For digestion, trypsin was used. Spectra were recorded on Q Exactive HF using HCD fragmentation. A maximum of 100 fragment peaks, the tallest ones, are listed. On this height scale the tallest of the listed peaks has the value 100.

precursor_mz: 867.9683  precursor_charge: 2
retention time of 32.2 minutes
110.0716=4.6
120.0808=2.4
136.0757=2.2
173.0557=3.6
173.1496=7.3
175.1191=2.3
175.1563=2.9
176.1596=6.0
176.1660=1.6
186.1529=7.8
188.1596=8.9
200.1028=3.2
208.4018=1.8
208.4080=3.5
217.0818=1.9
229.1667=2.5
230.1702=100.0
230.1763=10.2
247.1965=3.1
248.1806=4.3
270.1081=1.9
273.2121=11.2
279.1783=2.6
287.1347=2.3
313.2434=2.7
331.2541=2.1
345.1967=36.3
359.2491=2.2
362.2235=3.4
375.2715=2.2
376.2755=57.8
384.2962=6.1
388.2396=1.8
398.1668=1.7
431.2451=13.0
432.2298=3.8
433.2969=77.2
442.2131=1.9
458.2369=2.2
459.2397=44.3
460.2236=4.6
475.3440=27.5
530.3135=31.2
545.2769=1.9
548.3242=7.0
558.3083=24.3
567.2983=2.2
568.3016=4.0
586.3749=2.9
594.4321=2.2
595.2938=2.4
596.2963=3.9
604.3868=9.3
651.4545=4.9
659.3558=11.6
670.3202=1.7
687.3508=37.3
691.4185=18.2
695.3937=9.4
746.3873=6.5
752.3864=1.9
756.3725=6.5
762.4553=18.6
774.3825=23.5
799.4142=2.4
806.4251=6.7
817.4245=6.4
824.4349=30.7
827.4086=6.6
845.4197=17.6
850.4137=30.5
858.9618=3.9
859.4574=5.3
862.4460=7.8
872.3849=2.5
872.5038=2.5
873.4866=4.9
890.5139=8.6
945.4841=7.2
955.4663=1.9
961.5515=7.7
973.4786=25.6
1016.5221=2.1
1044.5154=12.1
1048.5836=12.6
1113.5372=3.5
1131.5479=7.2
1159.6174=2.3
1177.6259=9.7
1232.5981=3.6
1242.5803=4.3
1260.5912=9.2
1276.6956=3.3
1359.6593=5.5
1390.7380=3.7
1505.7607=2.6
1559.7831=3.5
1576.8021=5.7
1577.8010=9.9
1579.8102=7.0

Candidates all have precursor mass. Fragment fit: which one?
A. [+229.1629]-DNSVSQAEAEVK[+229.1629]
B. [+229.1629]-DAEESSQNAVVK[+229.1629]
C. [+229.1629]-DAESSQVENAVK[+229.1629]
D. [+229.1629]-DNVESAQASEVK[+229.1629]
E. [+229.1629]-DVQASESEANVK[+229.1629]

Answer: D, [+229.1629]-DNVESAQASEVK[+229.1629]. b and y ions that find a matching peak: 10 for A, 7 for B, 7 for C, 22 for D and 6 for E.

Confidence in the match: firm
Assignments: {"200.1028": "internal AQ", "217.0818": "internal ES", "230.1702": "cleaved tag", "287.1347": "internal SAQ", "345.1967": "b1", "359.2491": "y1-17", "376.2755": "y1", "431.2451": "a2", "442.2131": "b2-17", "459.2397": "b2", "475.3440": "y2", "530.3135": "a3", "558.3083": "b3", "586.3749": "y3-18", "604.3868": "y3", "659.3558": "a4", "670.3202": "b4-17", "687.3508": "b4", "691.4185": "y4", "746.3873": "a5", "756.3725": "b5-18", "762.4553": "y5", "774.3825": "b5", "817.4245": "a6", "827.4086": "b6-18", "845.4197": "b6", "858.9618": "p-18^2", "859.4574": "p-17^2", "872.5038": "y6-18", "873.4866": "y6-17", "890.5139": "y6", "945.4841": "a7", "955.4663": "b7-18", "961.5515": "y7", "973.4786": "b7", "1016.5221": "a8", "1044.5154": "b8", "1048.5836": "y8", "1113.5372": "b9-18", "1131.5479": "b9", "1159.6174": "y9-18", "1177.6259": "y9", "1232.5981": "a10", "1242.5803": "b10-18", "1260.5912": "b10", "1276.6956": "y10", "1359.6593": "b11", "1390.7380": "y11"}